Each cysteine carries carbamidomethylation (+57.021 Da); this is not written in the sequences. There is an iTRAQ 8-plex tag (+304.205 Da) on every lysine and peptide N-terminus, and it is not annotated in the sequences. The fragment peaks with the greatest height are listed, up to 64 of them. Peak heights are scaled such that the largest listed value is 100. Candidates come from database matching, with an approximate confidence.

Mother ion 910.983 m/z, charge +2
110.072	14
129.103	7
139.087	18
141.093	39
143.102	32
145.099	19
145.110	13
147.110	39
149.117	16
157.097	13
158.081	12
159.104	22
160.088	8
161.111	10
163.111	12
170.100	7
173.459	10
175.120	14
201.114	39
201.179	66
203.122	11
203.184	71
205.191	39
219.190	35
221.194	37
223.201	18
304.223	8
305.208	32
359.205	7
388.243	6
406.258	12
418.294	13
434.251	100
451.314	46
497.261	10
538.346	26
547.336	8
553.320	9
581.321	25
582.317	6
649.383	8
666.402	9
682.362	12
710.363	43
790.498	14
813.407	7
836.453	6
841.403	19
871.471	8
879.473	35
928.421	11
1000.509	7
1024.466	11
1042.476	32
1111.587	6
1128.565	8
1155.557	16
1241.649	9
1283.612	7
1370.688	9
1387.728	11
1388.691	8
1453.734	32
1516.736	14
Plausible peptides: {"EFEMSNLQSK": "confident"}
PTMs: only the fixed ones | Formula: C65[13C]14H129N19[15N]2O25S | Monoisotopic mass: 1819.9600 Da | Explained intensity: 35% | Bond coverage: 9 of 9 | Precursor neutral mass: 1819.951 Da
Peak assignments:
| m/z | ion |
|---|---|
| 305.208 | tag ion |
| 406.258 | a(1) |
| 434.251 | b(1) |
| 451.314 | y(1) |
| 538.346 | y(2) |
| 553.320 | a(2) |
| 581.321 | b(2) |
| 649.383 | y(3)-NH3 |
| 666.402 | y(3) |
| 682.362 | a(3) |
| 710.363 | b(3) |
| 813.407 | a(4) |
| 841.403 | b(4) |
| 928.421 | b(5) |
| 1024.466 | b(6)-H2O |
| 1042.476 | b(6) |
| 1111.587 | y(7) |
| 1155.557 | b(7) |
| 1283.612 | b(8) |
| 1370.688 | y(9)-NH3 |
| 1387.728 | y(9) |

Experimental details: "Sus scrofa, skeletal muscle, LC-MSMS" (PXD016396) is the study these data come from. Taxonomy: Sus scrofa domesticus. Sample details: run type: fraction series; strain: Duroc x Landrace x Large White crossbred; material: longissimus dorsi skeletal muscle; multiplexed diets: control (1.31% lysine), lysine deficiency (0.83% lysine), lysine rescue, pooled reference; fraction: 12. The protease used was trypsin. Acquisition: HCD on Orbitrap Fusion.